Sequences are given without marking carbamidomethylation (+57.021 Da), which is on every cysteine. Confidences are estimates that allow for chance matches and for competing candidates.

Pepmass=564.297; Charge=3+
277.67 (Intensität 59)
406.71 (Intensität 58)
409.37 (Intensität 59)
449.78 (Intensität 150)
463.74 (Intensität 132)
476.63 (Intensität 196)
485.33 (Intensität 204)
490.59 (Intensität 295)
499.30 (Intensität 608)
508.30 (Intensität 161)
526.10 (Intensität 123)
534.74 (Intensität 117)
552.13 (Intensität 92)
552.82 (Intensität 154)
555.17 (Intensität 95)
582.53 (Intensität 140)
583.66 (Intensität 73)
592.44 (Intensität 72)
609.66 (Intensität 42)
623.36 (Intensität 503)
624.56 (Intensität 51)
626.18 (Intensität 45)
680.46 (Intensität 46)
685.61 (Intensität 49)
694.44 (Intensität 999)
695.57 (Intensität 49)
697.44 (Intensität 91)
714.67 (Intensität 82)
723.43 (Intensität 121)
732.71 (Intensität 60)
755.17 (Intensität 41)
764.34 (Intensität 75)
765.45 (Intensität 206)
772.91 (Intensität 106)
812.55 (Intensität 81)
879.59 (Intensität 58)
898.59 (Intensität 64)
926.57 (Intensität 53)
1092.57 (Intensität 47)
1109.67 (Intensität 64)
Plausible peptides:
* LRNVVDDNAADVYVK (prob. 99%)
PTMs: none; Calculated monoisotopic mass: 1689.8686 Da; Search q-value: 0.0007; Source protein: Cysteine synthase (cysK, P63870); Taxon: Staphylococcus aureus
Peak assignments: 409.37 y3 | 508.30 y4 | 623.36 y5 | 694.44 y6 | 765.45 y7 | 879.59 y8 | 1109.67 y10 | 555.17 y10^2 | 582.53 b5 | 697.44 b6 | 812.55 b7 | 406.71 b7^2 | 926.57 b8 | 463.74 b8^2 | 499.30 b9^2 | 534.74 b10^2 | 592.44 b11^2 | 723.43 b13^2 | 772.91 b14^2 | 1092.57 y10-NH3 | 680.46 b6-NH3 | 490.59 b9-H2O^2 | 714.67 b13-H2O^2 | 695.57 y6 isotope

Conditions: Taxonomy: Staphylococcus aureus subsp. aureus str. Newman. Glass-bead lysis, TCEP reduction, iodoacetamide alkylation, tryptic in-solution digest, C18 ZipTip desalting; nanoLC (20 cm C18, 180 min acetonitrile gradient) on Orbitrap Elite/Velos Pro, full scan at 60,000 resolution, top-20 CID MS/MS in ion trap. Recorded for this sample: strain: Newman; material: cells; medium: chemically defined medium without methionine; treatment: methionine addition after methionine deprivation; dose: 10 mM methionine. The proteins underwent trypsin digestion. Low-resolution MS/MS; allow 0.5 m/z on fragment masses.